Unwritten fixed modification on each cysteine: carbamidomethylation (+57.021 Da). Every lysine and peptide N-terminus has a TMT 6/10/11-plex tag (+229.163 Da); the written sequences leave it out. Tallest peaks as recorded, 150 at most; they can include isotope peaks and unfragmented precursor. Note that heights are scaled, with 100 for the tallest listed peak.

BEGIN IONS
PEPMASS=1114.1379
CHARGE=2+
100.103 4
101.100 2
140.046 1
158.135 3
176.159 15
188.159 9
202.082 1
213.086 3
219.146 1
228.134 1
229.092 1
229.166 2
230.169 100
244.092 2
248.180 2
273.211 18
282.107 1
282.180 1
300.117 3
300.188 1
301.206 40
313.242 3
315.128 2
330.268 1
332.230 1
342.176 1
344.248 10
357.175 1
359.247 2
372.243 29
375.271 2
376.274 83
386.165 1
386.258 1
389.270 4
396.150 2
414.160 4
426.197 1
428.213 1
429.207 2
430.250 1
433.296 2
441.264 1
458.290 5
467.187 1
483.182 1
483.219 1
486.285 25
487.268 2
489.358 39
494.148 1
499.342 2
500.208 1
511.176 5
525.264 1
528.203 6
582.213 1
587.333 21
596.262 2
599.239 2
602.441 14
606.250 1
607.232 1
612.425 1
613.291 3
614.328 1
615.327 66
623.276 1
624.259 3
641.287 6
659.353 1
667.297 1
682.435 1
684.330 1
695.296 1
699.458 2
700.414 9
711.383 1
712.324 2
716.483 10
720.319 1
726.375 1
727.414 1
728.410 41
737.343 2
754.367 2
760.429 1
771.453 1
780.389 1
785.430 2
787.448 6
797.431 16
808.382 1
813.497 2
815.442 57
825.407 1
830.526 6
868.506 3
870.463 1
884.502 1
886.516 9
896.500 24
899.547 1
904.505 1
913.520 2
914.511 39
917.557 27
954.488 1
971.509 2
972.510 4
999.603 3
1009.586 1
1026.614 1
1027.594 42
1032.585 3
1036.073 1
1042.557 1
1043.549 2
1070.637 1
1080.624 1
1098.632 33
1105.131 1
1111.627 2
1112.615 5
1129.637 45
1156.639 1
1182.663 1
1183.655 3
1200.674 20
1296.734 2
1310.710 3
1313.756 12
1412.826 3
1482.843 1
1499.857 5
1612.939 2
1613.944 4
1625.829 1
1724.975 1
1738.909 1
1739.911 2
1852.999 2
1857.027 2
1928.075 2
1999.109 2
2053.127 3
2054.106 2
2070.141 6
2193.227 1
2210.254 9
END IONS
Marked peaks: 202.082 (int. SN), 213.086 (int. PD), 228.134 (int. NL), 229.092 (int. NN), 230.169 (cleaved tag), 244.092 (int. NE), 273.211 (a(1)), 282.107 (int. PDS-H2O), 282.180 (int. LAP), 300.117 (int. PDS), 300.188 (int. LSV), 301.206 (b(1)), 315.128 (int. ANE), 342.176 (int. NNL), 344.248 (a(2)), 357.175 (int. NEL), 359.247 (y(1)-NH3), 372.243 (b(2)), 376.274 (y(1)), 414.160 (int. PDSN), 428.213 (int. ANEL), 429.207 (int. SNNL), 458.290 (a(3)), 486.285 (b(3)), 489.358 (y(2)), 528.203 (int. PDSNN), 587.333 (a(4)), 602.441 (y(3)), 615.327 (b(4)), 641.287 (int. PDSNNL), 699.458 (y(4)-NH3), 700.414 (a(5)), 711.383 (b(5)-NH3), 716.483 (y(4)), 728.410 (b(5)), 787.448 (a(6)), 797.431 (b(6)-H2O), 813.497 (y(5)-NH3), 815.442 (b(6)), 830.526 (y(5)), 886.516 (a(7)), 896.500 (b(7)-H2O), 899.547 (y(6)-H2O), 914.511 (b(7)), 917.557 (y(6)), 999.603 (a(8)), 1009.586 (b(8)-H2O), 1027.594 (b(8)), 1032.585 (y(7)), 1070.637 (a(9)), 1080.624 (b(9)-H2O), 1098.632 (b(9)), 1105.131 (prec-H2O^2+), 1111.627 (y(8)-H2O), 1129.637 (y(8)), 1182.663 (y(9)-H2O), 1183.655 (y(9)-NH3), 1200.674 (y(9)), 1296.734 (y(10)-NH3), 1310.710 (b(11)), 1313.756 (y(10)), 1412.826 (y(11)), 1482.843 (y(12)-NH3), 1499.857 (y(12)), 1612.939 (y(13)), 1625.829 (b(14)), 1738.909 (b(15))
Match: AANELSVLAPDSNNLLK (0.99)
Calculated mass: 2226.2625 Da
Error: -0.6 ppm
Matched intensity: 84%
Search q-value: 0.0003
Protein's organism: Nematostella vectensis
Observed mass: 2226.261 Da
Residues whose order the peaks leave open: none

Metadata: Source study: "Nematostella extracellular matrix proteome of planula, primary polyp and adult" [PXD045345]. Sample source (organism): Nematostella vectensis. Recorded for this sample: material: decellularized mesoglea (extracellular matrix). The proteins were cleaved with trypsin. Spectra were acquired on Q Exactive.